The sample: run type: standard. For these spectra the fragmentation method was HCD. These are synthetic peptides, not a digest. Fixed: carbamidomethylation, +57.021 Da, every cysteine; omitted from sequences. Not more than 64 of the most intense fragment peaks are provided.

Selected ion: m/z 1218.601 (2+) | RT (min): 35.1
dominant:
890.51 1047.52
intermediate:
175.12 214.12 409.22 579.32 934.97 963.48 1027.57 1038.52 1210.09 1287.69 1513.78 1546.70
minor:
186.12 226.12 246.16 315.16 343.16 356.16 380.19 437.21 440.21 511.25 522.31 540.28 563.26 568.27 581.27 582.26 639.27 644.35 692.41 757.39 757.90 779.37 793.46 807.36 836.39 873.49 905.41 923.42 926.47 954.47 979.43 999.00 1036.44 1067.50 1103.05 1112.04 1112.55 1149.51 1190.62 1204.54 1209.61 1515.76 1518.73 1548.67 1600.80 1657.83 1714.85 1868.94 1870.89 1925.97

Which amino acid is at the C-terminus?
R = arginine.

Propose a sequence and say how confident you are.
- GGVEPAGPGGGSPEPYHPTLGIYAR	99%

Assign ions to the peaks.
175.12 = y1 +R | 246.16 = y2 +A | 409.22 = y3 +Y | 522.31 = y4 +I | 579.32 = y5 +G | 692.41 = y6 +L | 793.46 = y7 +T | 890.51 = y8 +P | 1027.57 = y9 +H | 1190.62 = y10 +Y | 1287.69 = y11 +P | 1513.78 = y13 +PE | 757.39 = y13 2+ | 1600.80 = y14 +S | 1657.83 = y15 +G | 1714.85 = y16 +G | 1868.94 = y18 +PG | 934.97 = y18 2+ | 1925.97 = y19 +G | 963.48 = y19 2+ | 999.00 = y20 2+ +A | 1047.52 = y21 2+ +P | 1112.04 = y22 2+ +E | 214.12 = b3 +GGV | 343.16 = b4 +E | 440.21 = b5 +P | 511.25 = b6 +A | 568.27 = b7 +G | 779.37 = b10 +PGG | 836.39 = b11 +G | 923.42 = b12 +S | 1149.51 = b14 +PE | 1546.70 = b17 +PYH | 873.49 = y8-NH3 | 926.47 = y18-NH3 2+ | 954.47 = y19-H2O 2+ | 1038.52 = y21-H2O 2+ | 1103.05 = y22-H2O 2+ | 905.41 = b12-H2O | 186.12 = a3 | 315.16 = a4 | 540.28 = a7 | 1210.09 = prec-NH3 2+ | 226.12 = internal-PAG | 356.16 = internal-PGGGS | 380.19 = internal-PAGPG | 437.21 = internal-PAGPGG | 757.90 = y13 2+ isotope | 1112.55 = y22 2+ isotope

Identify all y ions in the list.
y1, y2, y3, y4, y5, y6, y7, y8, y9, y10, y11, y13, y14, y15, y16, y18, y19, y20, y21 and y22.

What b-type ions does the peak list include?
b3, b4, b5, b6, b7, b10, b11, b12, b14 and b17.